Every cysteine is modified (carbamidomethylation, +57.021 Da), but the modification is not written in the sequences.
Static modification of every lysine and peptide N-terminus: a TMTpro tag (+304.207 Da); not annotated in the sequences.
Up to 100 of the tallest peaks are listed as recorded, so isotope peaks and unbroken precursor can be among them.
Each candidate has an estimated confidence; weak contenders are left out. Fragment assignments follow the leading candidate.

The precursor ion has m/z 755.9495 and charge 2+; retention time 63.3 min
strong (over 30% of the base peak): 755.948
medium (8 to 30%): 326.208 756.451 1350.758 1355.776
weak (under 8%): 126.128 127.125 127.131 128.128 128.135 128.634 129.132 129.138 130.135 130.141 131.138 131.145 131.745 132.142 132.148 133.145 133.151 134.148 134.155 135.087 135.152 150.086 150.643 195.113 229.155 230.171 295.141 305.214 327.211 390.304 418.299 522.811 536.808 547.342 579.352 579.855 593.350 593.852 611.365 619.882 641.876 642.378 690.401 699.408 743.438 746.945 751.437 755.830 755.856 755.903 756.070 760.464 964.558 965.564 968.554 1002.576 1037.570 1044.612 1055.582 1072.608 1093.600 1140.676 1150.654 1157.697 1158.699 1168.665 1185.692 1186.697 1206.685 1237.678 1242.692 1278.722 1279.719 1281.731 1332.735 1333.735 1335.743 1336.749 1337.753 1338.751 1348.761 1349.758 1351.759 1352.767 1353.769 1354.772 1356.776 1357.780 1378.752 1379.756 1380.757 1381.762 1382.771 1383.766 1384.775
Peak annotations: 755.948 is prec²⁺; 326.208 is y3; 756.451 is prec²⁺ isotope; 1185.692 is b9; 1157.697 is a9; 229.155 is y2; 641.876 is b10²⁺; 128.135 is reporter; 131.138 is reporter; 593.350 is b9²⁺; 129.132 is reporter; 132.148 is reporter; 132.142 is reporter; 128.128 is reporter; 131.145 is reporter; 127.131 is reporter; 130.141 is reporter; 127.125 is reporter; 579.352 is y6-H2O; 130.135 is reporter; 129.138 is reporter; 135.152 is reporter; 964.558 is y10; 133.145 is reporter; 133.151 is reporter; 134.148 is reporter; 1093.600 is y11; 134.155 is reporter; 126.128 is reporter; 536.808 is b8²⁺; 743.438 is b4-NH3; 418.299 is b1; 547.342 is b2; 1072.608 is b8; 746.945 is prec-H2O²⁺; 1168.665 is b9-NH3; 1055.582 is b8-NH3; 760.464 is b4; 1158.699 is a9 isotope; 690.401 is b11²⁺; 1186.697 is b9 isotope; 390.304 is a1; 751.437 is y8; 305.214 is cleaved tag; 642.378 is b10²⁺ isotope; 195.113 is PP internal; 1044.612 is a8; 327.211 is y3 isotope; 965.564 is y10 isotope; 968.554 is b7-NH3; 593.852 is b9²⁺ isotope
Likeliest peptide: IEGRPGASLPPL
Match confidence: 0.99
Other possibilities: -
Modified residues: only the fixed ones; Formula: C62[13C]7H116N16[15N]2O19; Intensity explained: 75%; Bonds covered: 7 of 11; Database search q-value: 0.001; Observed mass: 1509.884 Da; Specificity: one end was not made by the enzyme; Residues whose order the peaks leave open: G3-R4, P5-S8

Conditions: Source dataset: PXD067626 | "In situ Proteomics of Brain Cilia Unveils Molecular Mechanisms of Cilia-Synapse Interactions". The sample was prepared from Mus musculus. Experimental condition: extract: streptavidin-enriched biotinylated proteins; fraction: fraction 6. The digestion used trypsin. Frag. method: HCD.